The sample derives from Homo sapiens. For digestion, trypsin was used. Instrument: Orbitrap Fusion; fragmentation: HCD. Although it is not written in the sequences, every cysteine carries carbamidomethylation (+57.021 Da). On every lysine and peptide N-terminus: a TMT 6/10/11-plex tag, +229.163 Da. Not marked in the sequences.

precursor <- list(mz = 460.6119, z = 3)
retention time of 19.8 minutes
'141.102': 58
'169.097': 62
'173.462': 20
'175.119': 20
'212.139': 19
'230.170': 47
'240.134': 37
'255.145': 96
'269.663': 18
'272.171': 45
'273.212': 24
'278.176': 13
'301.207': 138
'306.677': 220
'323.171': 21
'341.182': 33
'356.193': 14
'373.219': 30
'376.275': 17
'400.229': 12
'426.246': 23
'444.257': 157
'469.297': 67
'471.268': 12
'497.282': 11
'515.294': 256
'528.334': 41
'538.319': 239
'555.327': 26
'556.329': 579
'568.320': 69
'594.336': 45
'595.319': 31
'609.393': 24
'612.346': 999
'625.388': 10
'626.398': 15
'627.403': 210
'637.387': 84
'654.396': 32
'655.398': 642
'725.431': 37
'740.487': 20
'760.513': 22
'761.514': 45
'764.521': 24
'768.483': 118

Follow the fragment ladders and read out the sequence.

The precursor at m/z 460.6119 with charge 3+ has a neutral mass of 1378.814 Da.

For the y series, read from the C-terminus and start from water plus a proton (19.018):
y1 175.119: +156.101 = R
y2 272.171: +97.052 = P
y3 373.219: +101.048 = T
y4 444.257: +71.038 = A
y5 515.294: +71.037 = A
y6 612.346: +97.052 = P
y7 725.431: +113.085 = L/I
MH+ minus the last y ion: 654.39 = a gap of unknown composition

Stepping through the b ions from the N-terminus, beginning from a proton (1.007):
b1 301.207: +300.200 = A with the terminal +229.16
b3 469.297: +168.090 = a gap that could be A + P
b4 556.329: +87.032 = S
b5 655.398: +99.069 = V
b6 768.483: +113.085 = L/I

Reading, N- to C-terminus: A[168.090 Da]SVLPAATPR (unresolved stretches are given as masses). L is written for L/I.

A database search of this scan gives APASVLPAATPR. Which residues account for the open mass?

PA accounts for the 168.090 gap (calc. 168.090).
Calculated mass 1378.814 Da; observed 1378.814 Da.

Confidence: high, 99%
Labelled peaks:
141.10  internal-PA-CO
169.10  internal-PA
175.12  y1
230.17  intact tag
240.13  internal-PAA
255.15  y2-NH3
272.17  y2
273.21  a1
301.21  b1
306.68  y6^2
341.18  internal-PAAT
356.19  y3-NH3
373.22  y3
426.25  y4-H2O
444.26  y4
469.30  b3
497.28  y5-H2O
515.29  y5
528.33  a4
538.32  b4-H2O
556.33  b4
594.34  y6-H2O
595.32  y6-NH3
612.35  y6
627.40  a5
637.39  b5-H2O
655.40  b5
725.43  y7
740.49  a6
768.48  b6